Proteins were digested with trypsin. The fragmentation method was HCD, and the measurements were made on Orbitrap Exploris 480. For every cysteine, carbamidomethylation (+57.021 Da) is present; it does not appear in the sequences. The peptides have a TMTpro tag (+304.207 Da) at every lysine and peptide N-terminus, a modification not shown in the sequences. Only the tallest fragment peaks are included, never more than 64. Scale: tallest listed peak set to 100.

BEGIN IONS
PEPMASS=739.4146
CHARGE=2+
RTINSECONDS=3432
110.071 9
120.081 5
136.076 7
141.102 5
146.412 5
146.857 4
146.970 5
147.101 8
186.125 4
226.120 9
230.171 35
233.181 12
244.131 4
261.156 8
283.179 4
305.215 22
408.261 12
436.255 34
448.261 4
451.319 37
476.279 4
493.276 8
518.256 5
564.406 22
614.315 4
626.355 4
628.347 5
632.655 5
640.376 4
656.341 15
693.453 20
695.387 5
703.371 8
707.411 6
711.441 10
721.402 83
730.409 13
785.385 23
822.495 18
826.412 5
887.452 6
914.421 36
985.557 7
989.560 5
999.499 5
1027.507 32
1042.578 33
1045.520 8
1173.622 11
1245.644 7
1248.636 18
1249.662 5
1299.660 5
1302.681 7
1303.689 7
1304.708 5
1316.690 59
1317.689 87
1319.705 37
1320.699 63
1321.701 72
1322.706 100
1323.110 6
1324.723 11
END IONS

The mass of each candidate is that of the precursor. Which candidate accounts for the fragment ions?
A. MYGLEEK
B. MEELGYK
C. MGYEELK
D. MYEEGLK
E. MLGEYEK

Which one? C, MGYEELK. Compare the matched b and y ions: 6 for A, 4 for B, 12 for C, 6 for D and 4 for E.

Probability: 99%
What each peak is: {"136.08": "immonium Y", "305.22": "cleaved tag", "408.26": "a1", "436.26": "b1", "451.32": "y1", "493.28": "b2", "564.41": "y2", "628.35": "a3", "656.34": "b3", "693.45": "y3", "730.41": "prec-H2O 2+", "785.39": "b4", "822.50": "y4", "914.42": "b5", "985.56": "y5", "1027.51": "b6", "1042.58": "y6"}